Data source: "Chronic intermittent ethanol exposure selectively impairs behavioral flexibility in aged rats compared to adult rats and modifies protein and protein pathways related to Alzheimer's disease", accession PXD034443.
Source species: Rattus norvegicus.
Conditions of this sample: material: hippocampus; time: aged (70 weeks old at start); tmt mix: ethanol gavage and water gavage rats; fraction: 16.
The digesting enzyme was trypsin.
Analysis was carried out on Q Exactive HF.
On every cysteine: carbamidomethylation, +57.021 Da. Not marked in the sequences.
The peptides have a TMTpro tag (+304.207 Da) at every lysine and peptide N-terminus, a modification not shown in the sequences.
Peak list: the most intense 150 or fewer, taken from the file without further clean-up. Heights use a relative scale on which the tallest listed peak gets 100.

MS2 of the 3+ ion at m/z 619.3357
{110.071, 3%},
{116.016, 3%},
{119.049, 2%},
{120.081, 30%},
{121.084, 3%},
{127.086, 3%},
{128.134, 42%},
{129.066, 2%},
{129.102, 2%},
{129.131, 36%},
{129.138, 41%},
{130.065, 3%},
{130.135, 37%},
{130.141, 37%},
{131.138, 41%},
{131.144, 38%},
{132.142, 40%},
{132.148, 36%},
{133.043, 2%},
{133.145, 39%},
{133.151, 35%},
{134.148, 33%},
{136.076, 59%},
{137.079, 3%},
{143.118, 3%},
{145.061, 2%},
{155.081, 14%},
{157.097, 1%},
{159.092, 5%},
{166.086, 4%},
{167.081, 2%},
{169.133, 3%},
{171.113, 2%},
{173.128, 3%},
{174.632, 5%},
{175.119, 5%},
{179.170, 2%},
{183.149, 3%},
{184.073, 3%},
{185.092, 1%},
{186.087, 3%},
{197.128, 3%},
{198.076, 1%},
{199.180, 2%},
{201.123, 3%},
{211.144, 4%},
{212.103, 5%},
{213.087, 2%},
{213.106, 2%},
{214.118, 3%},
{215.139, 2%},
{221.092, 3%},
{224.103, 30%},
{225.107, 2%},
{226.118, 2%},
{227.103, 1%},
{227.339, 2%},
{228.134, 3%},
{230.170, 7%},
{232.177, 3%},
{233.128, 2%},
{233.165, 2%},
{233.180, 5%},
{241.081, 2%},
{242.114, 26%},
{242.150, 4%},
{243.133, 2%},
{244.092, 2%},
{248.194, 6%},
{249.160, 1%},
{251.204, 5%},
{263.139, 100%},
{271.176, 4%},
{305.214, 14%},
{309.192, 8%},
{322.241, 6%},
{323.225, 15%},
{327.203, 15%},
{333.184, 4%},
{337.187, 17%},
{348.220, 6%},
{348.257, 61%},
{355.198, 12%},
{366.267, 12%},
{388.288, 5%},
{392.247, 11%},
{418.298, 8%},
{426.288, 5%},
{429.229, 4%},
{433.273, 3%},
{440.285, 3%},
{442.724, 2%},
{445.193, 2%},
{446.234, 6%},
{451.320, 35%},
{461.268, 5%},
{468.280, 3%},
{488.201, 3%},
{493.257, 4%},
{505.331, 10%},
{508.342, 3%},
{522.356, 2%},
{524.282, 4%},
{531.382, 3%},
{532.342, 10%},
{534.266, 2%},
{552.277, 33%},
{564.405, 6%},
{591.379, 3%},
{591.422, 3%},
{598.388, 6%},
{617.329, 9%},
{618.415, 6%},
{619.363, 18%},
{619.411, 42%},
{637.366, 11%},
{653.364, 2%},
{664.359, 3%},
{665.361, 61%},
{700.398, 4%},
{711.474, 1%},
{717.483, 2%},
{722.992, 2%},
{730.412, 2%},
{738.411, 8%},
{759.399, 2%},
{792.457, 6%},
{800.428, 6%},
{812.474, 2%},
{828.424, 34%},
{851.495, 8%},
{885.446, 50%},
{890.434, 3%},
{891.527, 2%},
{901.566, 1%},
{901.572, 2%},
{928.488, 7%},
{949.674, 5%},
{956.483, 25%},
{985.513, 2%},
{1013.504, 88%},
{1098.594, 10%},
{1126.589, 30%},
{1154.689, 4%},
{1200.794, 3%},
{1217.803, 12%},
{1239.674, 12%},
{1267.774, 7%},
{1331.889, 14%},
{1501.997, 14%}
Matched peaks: 166.09 (y1) | 263.14 (y2) | 617.33 (y6) | 730.41 (y7) | 392.25 (b1) | 552.28 (b2) | 665.36 (b3) | 828.42 (b4) | 885.45 (b5) | 956.48 (b6) | 1013.50 (b7) | 1126.59 (b8) | 1239.67 (b9) | 534.27 (b2-18) | 524.28 (a2) | 637.37 (a3) | 800.43 (a4) | 928.49 (a6) | 985.51 (a7) | 1098.59 (a8) | 127.09 (internal PG-28) | 129.07 (internal GA) | 143.12 (internal GL-28) | 145.06 (internal GS) | 155.08 (internal PG) | 171.11 (internal GL) | 173.13 (internal SL-28) | 183.15 (internal LP-28) | 186.09 (internal GAG) | 201.12 (internal SL) | 211.14 (internal LP) | 221.09 (internal YG) | 224.10 (internal PGS-18) | 242.11 (internal PGS) | 242.15 (internal AGL) | 355.20 (internal LPGS) | 120.08 (imm F) | 133.04 (imm C(cam)) | 136.08 (imm Y) | 305.21 (intact tag) | 128.13 (tag reporter) | 129.13 (tag reporter) | 129.14 (tag reporter) | 130.14 (tag reporter) | 130.14 (tag reporter) | 131.14 (tag reporter) | 131.14 (tag reporter) | 132.14 (tag reporter) | 132.15 (tag reporter) | 133.15 (tag reporter) | 133.15 (tag reporter) | 134.15 (tag reporter) | 121.08 (imm F iso1) | 137.08 (imm Y iso1) | 225.11 (internal PGS-18 iso1)
Proposed peptides:
1. SCLYGAGLLPGSLPF - almost certain
Mods: only the fixed ones; Calculated mass: 1854.9874 Da; Precursor error: -1.2 ppm; Bonds covered: 11 of 14; Protein match: General receptor for phosphoinositides 1-associated scaffold protein (Tamalin, Q8R4T5); Location: 244-258; Taxon: Rattus norvegicus; Neutral mass: 1854.985 Da; Peptide ends: one end was not made by the enzyme; Residues the ladder does not order: P10-L13